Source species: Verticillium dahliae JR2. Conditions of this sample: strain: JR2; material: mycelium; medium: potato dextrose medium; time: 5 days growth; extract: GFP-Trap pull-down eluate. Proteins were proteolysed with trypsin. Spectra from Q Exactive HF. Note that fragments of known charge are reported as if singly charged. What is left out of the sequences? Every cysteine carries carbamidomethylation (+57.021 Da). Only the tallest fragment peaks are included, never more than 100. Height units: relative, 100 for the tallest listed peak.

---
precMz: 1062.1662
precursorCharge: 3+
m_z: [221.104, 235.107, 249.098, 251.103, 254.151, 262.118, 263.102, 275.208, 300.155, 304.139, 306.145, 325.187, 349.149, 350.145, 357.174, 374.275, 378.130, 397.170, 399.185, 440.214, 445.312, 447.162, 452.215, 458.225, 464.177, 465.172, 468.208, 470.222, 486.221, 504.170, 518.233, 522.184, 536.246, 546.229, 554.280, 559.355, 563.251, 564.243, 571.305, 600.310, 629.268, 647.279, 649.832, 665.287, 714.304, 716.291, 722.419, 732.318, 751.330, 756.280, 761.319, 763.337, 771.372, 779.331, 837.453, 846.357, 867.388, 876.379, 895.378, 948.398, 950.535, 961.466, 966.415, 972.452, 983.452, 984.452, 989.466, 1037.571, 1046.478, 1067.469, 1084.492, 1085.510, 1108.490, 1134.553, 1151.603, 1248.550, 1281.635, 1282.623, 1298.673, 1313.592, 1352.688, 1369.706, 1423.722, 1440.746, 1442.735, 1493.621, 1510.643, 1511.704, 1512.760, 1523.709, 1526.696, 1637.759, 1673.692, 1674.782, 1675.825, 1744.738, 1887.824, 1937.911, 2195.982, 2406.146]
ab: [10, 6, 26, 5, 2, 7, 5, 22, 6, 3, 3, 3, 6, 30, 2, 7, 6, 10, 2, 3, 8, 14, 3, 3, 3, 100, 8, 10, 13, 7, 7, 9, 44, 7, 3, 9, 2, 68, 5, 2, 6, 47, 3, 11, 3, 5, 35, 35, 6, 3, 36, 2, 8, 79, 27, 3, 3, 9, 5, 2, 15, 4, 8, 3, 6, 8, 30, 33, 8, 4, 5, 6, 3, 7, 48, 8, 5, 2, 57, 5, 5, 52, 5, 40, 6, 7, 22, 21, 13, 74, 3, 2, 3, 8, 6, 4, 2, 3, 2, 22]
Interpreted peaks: {"275.208": "y2 +KK", "374.275": "y3 +V", "445.312": "y4 +A", "559.355": "y5 +N", "722.419": "y6 +Y", "837.453": "y7 +D", "950.535": "y8 +L", "1037.571": "y9 +S", "1151.603": "y10 +N", "1298.673": "y11 +F", "649.832": "y11 2+", "1369.706": "y12 +A", "1440.746": "y13 +A", "2406.146": "y22", "249.098": "b2 +(pyro)-QH", "350.145": "b3 +T", "465.172": "b4 +D", "564.243": "b5 +V", "665.287": "b6 +T", "779.331": "b7 +N", "876.379": "b8 +P", "989.466": "b9 +L", "1046.478": "b10 +G", "1248.550": "b12 +SD", "1510.643": "b14 +FD", "1673.692": "b15 +Y", "1744.738": "b16 +A", "1281.635": "y11-NH3", "1352.688": "y12-NH3", "1423.722": "y13-NH3", "447.162": "b4-H2O", "546.229": "b5-H2O", "647.279": "b6-H2O", "761.319": "b7-H2O", "972.452": "b9-NH3", "1493.621": "b14-NH3", "221.104": "a2", "536.246": "a5", "751.330": "a7", "961.466": "a9", "235.107": "internal-YA", "262.118": "internal-FN", "263.102": "internal-DF", "306.145": "internal-YAA", "325.187": "internal-NPL", "349.149": "internal-FNS", "378.130": "internal-DFD", "464.177": "internal-DYNA", "470.222": "internal-PLGSD"}
Candidate: (pyro)-QHTDVTNPLGSDFDYAAAFNSLDYNAVKK
Estimated confidence: 0.99
Modifications: cyclisation to pyroglutamate on the N-terminus | Elemental formula: C142H206N36O48 | Monoisotopic mass: 3183.4785 Da | Bond coverage: 24 of 28 | From protein: Catalase-peroxidase (katG, A0A2J8CR15) | Location: 38-66 | Measured neutral mass: 3183.477 Da | Stretches of unproven order: Q1-H2, S11-D12, F13-D14